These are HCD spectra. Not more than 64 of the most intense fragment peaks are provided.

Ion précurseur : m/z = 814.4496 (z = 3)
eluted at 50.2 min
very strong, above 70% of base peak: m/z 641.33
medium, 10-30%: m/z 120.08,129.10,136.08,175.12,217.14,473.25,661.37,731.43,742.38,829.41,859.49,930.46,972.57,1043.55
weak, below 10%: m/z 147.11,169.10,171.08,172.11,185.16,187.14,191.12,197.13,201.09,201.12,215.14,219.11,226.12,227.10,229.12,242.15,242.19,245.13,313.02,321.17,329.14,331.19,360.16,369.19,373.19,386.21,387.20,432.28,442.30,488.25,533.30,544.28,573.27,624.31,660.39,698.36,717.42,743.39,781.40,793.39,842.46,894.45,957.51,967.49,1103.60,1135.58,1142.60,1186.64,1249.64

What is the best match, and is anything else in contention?
MLQAEVTALKTLVITSTPASPNR
Probability correct: 99%

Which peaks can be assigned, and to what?
- 169.10: internal-PA
- 175.12: y(1)
- 187.14: internal-TL-CO
- 197.13: internal-TL-H2O
- 201.09: internal-AE
- 201.12: internal-VT
- 215.14: internal-TL
- 217.14: a(2)
- 229.12: internal-EV
- 242.15: internal-LQ
- 242.19: internal-LK
- 245.13: b(2)
- 321.17: y(6)²⁺
- 329.14: internal-QAE
- 369.19: y(3)-NH3
- 373.19: b(3)
- 386.21: y(3)
- 442.30: internal-KTLV
- 473.25: y(4)
- 544.28: y(5)
- 573.27: b(5)
- 624.31: y(6)-NH3
- 641.33: y(6)
- 742.38: y(7)
- 829.41: y(8)
- 930.46: y(9)
- 957.51: b(9)
- 1043.55: y(10)
- 1142.60: y(11)
- 1186.64: b(11)

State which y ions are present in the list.
y1, y3, y4, y5, y6, y7, y8, y9, y10 and y11.